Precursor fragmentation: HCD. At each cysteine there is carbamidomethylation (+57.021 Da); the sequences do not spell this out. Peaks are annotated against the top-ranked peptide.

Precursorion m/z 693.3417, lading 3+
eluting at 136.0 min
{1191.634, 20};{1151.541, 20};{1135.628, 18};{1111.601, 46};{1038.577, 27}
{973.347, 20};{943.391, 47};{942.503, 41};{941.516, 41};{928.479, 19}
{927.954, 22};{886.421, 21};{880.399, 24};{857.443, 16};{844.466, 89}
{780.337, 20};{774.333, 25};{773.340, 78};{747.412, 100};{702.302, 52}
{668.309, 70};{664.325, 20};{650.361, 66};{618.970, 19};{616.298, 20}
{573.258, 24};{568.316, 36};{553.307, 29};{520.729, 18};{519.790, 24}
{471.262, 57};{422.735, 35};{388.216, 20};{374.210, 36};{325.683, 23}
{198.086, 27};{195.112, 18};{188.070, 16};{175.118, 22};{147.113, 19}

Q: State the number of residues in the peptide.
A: 19 residues long.

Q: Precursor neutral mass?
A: The expression (m/z − 1.00728) × 3 evaluates to 2077.003 Da.

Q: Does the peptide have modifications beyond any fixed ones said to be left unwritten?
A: No, nothing to report.

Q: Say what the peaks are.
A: y1 175.118; int. PP 195.112; y6(2+) 325.683; y7(2+) 374.210; y8(2+) 422.735; y9(2+) 471.262; y10(2+) 519.790; y5 553.307; y11(2+) 568.316; y6 650.361; y7 747.412; b7 780.337; y8 844.466; y9 941.516; b8 943.391; y10 1038.577; y11 1135.628

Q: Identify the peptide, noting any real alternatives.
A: MGQTAYQYPPPPPPPPPSR (prob. 0.99)

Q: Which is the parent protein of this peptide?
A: Probable ATP-dependent RNA helicase DDX17 (DDX17, Q92841), residues 710 to 728.

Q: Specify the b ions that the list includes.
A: b7 and b8.

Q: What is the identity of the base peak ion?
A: The signal at m/z 747.412 corresponds to y7, namely the last 7 residues (PPPPPSR), charge 1+.

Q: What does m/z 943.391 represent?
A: mz=943.391; ion=b8; description=the first 8 residues (MGQTAYQY), charge 1+